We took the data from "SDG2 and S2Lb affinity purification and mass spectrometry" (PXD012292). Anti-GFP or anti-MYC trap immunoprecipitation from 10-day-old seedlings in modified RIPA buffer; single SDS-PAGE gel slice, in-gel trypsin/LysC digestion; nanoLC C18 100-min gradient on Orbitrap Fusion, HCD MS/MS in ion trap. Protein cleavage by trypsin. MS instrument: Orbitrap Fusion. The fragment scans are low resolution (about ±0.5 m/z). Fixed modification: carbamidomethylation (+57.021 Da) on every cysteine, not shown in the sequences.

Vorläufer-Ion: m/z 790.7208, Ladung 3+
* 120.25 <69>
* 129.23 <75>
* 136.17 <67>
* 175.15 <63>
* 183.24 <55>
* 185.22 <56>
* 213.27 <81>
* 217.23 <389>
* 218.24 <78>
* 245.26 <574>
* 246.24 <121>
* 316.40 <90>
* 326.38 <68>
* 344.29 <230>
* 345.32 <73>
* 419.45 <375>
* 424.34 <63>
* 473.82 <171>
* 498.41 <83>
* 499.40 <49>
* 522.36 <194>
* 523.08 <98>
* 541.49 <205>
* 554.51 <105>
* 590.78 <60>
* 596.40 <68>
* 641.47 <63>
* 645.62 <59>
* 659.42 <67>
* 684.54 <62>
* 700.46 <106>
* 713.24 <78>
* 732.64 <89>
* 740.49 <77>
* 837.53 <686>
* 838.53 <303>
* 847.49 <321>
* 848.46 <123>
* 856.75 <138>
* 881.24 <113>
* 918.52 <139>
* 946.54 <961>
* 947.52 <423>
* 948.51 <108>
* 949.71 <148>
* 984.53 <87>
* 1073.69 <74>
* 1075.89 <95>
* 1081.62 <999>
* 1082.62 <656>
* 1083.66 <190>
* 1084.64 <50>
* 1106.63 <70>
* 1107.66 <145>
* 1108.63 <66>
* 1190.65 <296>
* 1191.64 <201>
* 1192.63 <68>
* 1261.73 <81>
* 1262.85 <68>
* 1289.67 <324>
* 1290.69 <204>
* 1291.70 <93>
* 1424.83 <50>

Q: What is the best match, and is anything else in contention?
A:
1) RPEDSDFVPFVPFPPDYFAK (99%)

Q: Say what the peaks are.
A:
  120.25 imm F
  136.17 imm Y
  419.45 y7²⁺
  424.34 b7²⁺
  473.82 b8²⁺
  498.41 b4
  522.36 b9²⁺
  541.49 y9²⁺
  590.78 y10²⁺
  645.62 b11²⁺
  700.46 b6
  713.24 y12²⁺
  740.49 y6
  837.53 y7
  838.53 y7 M+1
  847.49 b7
  848.46 b7 M+1
  918.52 a8
  946.54 b8
  947.52 b8 M+1
  984.53 y8
  1081.62 y9
  1082.62 y9 M+1
  1107.66 y19²⁺
  1190.65 b10
  1191.64 b10 M+1
  1261.73 a11
  1289.67 b11
  1290.69 b11 M+1
  1424.83 y12

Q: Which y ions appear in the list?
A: y6, y7, y8, y9, y10, y12 and y19.

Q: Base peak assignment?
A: m/z 1081.62 is due to y9, that is, the last 9 residues (PFPPDYFAK), charge 1+.

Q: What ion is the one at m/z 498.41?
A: You are looking at b4 at m/z 498.41, which corresponds to the first 4 residues (RPED), charge 1+.

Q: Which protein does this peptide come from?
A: Zinc finger protein VAR3, chloroplastic (VAR3, Q8S9K3), residues 600 to 619 (shared; other genes: 3).